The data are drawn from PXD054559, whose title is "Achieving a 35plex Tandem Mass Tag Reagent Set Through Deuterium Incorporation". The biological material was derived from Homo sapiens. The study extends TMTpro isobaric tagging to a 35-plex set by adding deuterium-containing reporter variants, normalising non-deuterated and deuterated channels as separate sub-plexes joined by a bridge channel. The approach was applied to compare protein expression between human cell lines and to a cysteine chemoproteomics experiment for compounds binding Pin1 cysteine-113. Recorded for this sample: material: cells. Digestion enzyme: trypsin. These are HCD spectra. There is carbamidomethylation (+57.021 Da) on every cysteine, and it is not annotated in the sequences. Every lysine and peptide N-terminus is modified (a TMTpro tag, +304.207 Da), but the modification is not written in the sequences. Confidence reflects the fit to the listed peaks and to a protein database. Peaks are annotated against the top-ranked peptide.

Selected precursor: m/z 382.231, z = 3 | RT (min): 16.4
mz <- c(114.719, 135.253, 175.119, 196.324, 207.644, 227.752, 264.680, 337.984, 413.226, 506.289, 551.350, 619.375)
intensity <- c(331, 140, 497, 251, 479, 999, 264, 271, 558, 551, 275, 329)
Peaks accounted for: 175.119 = y1 | 413.226 = y3 | 506.289 = b2 | 619.375 = b3
Leading candidate: SNLITHR (prob. 0.95)
PTMs: only the fixed ones
Protein: DNA-binding protein REPIN1 (REPIN1, Q9BWE0)
Taxon: Homo sapiens
Residues whose order the peaks leave open: S1-N2, T5-H6